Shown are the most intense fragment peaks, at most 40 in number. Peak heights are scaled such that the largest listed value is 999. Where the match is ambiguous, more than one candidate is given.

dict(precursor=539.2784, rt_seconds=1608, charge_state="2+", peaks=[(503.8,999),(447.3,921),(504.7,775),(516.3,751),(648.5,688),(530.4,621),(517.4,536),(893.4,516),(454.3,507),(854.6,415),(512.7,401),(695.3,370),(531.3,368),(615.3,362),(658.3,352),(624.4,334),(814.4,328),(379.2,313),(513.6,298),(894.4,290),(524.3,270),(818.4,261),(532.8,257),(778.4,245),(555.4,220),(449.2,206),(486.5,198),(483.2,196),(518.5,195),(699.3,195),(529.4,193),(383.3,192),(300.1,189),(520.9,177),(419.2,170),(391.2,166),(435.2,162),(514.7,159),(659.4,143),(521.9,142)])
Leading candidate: AIDYVHFGR (0.99)
Molecular formula: C50H72N14O13
Monoisotopic mass: 1076.5403 Da
Intensity explained: 41%
Bond coverage: 6 of 8
Source protein: Ribose-phosphate pyrophosphokinase (prs, A0AAC9QT26)
Organism: Eubacterium limosum
Order not fixed by the main ion series: F7-R9
Fragment annotation: b3 (300.1) | y3 (379.2) | a4 (435.2) | y7^2 (447.3) | y8^2 (503.8) | y4 (516.3) | precursor-H2O^2 (530.4) | y5 (615.3) | b6 (699.3) | y6 (778.4) | a7 (818.4) | y7 (893.4) | y7 isotope (894.4)

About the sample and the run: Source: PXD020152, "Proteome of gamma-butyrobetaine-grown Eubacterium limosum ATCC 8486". Taxonomy: Eubacterium limosum. The sample: strain: ATCC 8486; genome: CP019962.1; material: cells; treatment: gamma-butyrobetaine as growth substrate; dose: 50 mM; medium: defined anaerobic low salt medium. Cleavage enzyme: trypsin. MS instrument: Orbitrap Fusion. Fragment masses are of low resolution, good to about 0.5 m/z.